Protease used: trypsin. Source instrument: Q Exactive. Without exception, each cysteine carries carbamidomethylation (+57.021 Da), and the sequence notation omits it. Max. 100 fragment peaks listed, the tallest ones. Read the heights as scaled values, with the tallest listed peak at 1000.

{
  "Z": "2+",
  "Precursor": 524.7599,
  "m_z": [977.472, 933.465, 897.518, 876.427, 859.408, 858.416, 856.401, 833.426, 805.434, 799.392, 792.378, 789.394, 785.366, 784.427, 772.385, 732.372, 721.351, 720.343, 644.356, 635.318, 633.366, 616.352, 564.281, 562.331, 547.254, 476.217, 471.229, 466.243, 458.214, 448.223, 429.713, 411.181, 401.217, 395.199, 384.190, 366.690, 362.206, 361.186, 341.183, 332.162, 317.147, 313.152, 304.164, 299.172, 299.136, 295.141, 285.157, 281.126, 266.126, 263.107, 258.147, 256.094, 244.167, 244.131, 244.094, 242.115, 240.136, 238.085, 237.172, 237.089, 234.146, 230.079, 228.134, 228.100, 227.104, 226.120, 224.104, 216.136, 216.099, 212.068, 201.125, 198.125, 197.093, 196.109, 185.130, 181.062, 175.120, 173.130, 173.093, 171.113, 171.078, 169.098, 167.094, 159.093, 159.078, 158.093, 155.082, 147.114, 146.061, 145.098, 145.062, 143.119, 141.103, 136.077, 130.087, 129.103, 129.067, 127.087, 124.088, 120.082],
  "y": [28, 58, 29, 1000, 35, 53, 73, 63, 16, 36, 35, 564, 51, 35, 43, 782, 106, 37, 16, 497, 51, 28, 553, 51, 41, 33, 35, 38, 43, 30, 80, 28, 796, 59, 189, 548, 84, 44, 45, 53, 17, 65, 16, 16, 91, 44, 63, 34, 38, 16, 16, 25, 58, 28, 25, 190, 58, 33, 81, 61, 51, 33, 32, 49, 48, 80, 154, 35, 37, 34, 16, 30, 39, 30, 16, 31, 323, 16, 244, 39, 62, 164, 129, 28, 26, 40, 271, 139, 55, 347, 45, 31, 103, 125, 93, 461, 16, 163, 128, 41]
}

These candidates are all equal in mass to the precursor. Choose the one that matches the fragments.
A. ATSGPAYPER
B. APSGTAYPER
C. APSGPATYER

Option A: ATSGPAYPER. Compare the matched b and y ions: 13 for A, 8 for B and 5 for C.

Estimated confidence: firm
Peak labels: {"136.08": "imm. Y", "141.10": "PA-CO internal", "145.06": "SG internal", "145.10": "a_2", "155.08": "b_2-H2O", "158.09": "y_1-NH3", "169.10": "PA internal", "173.09": "b_2", "175.12": "y_1", "226.12": "GPA internal", "227.10": "PE internal", "242.12": "b_3-H2O", "299.14": "b_4-H2O", "304.16": "y_2", "313.15": "SGPA internal", "317.15": "b_4", "332.16": "PAY internal", "366.69": "y_6++", "384.19": "y_3-NH3", "395.20": "y_7++", "401.22": "y_3", "429.71": "y_8-H2O++", "547.25": "y_4-NH3", "564.28": "y_4", "635.32": "y_5", "732.37": "y_6", "789.39": "y_7", "858.42": "y_8-H2O", "876.43": "y_8", "977.47": "y_9"}